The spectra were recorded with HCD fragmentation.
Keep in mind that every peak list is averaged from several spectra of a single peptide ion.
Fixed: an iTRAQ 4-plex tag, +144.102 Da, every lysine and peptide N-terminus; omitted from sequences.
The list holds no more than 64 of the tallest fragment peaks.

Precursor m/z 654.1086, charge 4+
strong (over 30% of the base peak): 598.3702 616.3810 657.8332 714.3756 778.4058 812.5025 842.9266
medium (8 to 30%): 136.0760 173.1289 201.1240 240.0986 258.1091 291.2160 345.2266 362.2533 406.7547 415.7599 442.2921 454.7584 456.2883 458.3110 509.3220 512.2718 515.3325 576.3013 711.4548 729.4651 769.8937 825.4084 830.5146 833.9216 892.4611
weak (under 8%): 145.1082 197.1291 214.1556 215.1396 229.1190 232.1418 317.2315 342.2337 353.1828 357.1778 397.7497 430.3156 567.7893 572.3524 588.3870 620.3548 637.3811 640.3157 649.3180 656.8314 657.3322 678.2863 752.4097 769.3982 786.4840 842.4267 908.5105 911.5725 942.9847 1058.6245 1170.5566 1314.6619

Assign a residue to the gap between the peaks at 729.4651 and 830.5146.
The match is threonine (T): gap 101.0495, residue mass 101.0477.

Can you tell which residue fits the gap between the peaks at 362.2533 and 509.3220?
A difference of 147.0687 is observed; it matches phenylalanine (F), residue mass 147.0684.

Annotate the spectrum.
136.08 imm Y, 145.11 whole tag, 173.13 internal TV-CO, 197.13 internal TL-H2O, 201.12 internal TV, 215.14 internal TL, 229.12 internal VE, 232.14 b1, 240.10 internal EQ-H2O, 258.11 internal EQ, 291.22 y1, 317.23 a2, 345.23 b2, 357.18 internal VEQ, 362.25 y2, 430.32 a3, 454.76 y6++, 458.31 b3, 509.32 y3, 512.27 y7++, 515.33 b4, 567.79 y8-NH3++, 576.30 y8++, 588.39 a5, 598.37 b5-H2O, 616.38 b5, 620.35 y4-NH3, 637.38 y4, 649.32 y9-NH3++, 657.83 y9++, 711.45 b6-H2O, 714.38 y10++, 729.47 b6, 752.41 y5, 769.40 y11-H2O++, 769.89 y11-NH3++, 778.41 y11++, 812.50 b7-H2O, 830.51 b7, 833.92 y12-H2O++, 842.93 y12++, 892.46 y13++, 908.51 y6, 911.57 b8-H2O, 942.98 y14++, 1058.62 b9, 1314.66 y9

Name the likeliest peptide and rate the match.
#1 SILGTLTVEQIYQDRDQFAK, 0.99

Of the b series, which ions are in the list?
b1, b2, b3, b4, b5, b6, b7 and b9.

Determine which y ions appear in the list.
y1, y2, y3, y4, y5, y6, y7, y8, y9, y10, y11, y12, y13 and y14.

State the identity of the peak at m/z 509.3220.
The ion observed at m/z 509.3220 is y3. It represents the last 3 residues (FAK), charge 1+.